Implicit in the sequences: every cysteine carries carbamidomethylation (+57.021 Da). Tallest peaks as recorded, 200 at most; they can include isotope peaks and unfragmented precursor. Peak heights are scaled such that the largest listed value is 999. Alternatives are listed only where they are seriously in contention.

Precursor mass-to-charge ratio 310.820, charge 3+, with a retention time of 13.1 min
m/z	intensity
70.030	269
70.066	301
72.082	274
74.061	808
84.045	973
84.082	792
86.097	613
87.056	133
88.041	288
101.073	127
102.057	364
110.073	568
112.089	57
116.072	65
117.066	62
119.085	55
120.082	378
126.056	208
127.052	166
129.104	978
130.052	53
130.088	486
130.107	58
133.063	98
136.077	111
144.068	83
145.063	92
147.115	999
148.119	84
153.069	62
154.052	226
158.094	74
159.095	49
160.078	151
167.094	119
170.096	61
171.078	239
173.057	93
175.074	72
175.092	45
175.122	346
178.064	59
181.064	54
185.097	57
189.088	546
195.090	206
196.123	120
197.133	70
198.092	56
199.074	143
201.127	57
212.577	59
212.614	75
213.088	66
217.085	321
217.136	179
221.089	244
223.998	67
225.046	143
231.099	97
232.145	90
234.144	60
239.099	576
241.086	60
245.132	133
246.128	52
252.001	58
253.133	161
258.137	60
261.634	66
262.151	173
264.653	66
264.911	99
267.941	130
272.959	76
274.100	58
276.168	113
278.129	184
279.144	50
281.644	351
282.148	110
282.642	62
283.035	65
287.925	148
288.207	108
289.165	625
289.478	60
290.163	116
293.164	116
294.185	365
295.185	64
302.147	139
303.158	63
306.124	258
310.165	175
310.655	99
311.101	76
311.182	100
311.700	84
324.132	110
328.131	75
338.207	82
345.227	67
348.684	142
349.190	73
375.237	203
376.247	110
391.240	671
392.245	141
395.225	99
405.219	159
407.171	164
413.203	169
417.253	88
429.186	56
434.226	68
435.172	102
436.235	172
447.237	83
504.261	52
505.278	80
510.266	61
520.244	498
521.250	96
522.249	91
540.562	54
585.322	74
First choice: TDEGHPFK (more likely than not, 75%) or SEEGHPFK (less likely, 10%)
Labelled peaks, taking the likeliest candidate:
- 147.115: y(1)
- 74.061: y(1)^2
- 294.185: y(2)
- 391.240: y(3)
- 196.123: y(3)^2
- 264.653: y(4)^2
- 585.322: y(5)
- 293.164: y(5)^2
- 217.085: b(2)
- 129.104: y(1)-H2O
- 130.088: y(1)-NH3
- 348.684: y(6)-H2O^2
- 199.074: b(2)-H2O
- 189.088: a(2)
- 306.124: internal EGH-H2O
- 324.132: internal EGH
- 70.066: imm(P)
- 84.045: imm(E-H2O)
- 84.082: imm(K-NH3)
- 88.041: imm(D)
- 102.057: imm(E)
- 110.073: imm(H)
- 120.082: imm(F)
- 130.107: y(1)-H2O+i
- 148.119: y(1)+i
- 392.245: y(3)+i

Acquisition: Species sampled: Homo sapiens. Experimental condition: strain: HK-2; material: cells; treatment: sodium oxalate. Digestion protease: trypsin. Run on Q Exactive, fragmented with HCD.